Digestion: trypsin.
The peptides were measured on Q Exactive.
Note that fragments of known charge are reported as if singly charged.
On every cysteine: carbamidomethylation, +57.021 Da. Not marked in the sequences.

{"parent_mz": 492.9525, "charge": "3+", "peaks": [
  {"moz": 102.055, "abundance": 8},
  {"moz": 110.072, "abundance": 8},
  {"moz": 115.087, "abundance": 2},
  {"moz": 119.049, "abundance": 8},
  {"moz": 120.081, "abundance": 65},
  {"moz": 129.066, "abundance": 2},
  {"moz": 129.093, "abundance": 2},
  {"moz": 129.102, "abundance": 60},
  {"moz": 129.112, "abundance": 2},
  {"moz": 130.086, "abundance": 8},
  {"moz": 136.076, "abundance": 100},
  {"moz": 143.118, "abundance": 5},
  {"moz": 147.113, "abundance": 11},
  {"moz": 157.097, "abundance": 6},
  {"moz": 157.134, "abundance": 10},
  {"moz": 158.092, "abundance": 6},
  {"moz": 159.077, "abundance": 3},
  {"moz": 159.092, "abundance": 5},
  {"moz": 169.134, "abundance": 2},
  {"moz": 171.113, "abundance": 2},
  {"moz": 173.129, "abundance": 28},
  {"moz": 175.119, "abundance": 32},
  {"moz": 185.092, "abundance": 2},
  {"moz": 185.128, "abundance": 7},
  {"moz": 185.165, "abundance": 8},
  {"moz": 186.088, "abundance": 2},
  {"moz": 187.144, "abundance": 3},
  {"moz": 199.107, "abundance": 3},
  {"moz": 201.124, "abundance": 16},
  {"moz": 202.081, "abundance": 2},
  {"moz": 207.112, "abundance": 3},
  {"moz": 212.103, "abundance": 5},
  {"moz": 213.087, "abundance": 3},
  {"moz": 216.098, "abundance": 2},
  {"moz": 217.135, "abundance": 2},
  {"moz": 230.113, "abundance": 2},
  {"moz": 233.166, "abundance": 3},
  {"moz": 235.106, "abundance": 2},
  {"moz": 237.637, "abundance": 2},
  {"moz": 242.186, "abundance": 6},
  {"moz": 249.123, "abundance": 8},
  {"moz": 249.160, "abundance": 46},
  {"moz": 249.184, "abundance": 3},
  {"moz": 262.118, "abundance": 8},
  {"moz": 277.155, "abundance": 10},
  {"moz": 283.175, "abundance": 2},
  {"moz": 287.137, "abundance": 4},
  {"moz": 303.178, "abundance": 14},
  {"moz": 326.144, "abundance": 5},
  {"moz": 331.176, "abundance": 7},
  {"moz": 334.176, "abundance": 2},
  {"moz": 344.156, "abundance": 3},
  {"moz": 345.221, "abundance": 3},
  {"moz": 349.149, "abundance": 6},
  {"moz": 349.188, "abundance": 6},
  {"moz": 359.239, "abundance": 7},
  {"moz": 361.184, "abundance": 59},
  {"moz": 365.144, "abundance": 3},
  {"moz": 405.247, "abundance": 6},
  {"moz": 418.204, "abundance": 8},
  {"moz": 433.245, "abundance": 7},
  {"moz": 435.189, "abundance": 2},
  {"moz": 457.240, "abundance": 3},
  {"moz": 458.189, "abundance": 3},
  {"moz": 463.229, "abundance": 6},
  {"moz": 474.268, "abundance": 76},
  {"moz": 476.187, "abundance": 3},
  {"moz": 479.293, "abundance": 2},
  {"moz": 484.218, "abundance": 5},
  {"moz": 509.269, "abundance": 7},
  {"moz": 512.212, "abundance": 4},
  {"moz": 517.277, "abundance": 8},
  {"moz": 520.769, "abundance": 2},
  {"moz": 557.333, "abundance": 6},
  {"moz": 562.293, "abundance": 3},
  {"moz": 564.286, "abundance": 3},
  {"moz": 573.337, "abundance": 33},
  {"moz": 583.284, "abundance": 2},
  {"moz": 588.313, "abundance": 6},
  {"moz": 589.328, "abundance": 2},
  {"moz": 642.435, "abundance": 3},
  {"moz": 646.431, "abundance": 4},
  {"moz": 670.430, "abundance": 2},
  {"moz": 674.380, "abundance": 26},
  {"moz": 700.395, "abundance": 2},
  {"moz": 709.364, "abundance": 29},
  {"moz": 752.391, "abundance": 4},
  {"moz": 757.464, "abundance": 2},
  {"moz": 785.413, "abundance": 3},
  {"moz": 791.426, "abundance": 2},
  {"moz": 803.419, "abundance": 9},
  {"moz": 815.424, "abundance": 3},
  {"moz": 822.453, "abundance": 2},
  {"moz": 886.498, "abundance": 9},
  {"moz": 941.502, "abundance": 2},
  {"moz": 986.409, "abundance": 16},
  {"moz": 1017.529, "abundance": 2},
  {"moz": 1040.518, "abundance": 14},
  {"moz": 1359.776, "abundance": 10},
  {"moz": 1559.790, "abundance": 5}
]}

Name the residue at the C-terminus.
Arginine, i.e. R.

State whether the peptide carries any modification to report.
No reportable modification.

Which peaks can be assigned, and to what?
- immonium E, 102.055
- immonium R, 129.112
- immonium Y, 136.076
- y1-NH3, 158.092
- y1, 175.119
- y4²⁺, 237.637
- b2, 242.186
- y2-NH3, 287.137
- internal YLG, 334.176
- y3-NH3, 344.156
- y3, 361.184
- b3, 405.247
- internal YLGV, 433.245
- y4-NH3, 457.240
- y4, 474.268
- y5, 573.337
- y6, 674.380
- y7-H2O, 785.413
- y7, 803.419
- b8-H2O, 886.498
- y9-H2O, 941.502

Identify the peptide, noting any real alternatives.
LKYLGVETVLGER - 99%

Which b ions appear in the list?
b2 and b3.

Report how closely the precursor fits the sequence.
The deviation from the calculated m/z of 492.9522 is +0.6 ppm.

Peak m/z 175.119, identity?
The peak at m/z 175.119 belongs to y1, i.e. the last residue (R), charge 1+.

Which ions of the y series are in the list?
y1, y3, y4, y5, y6 and y7.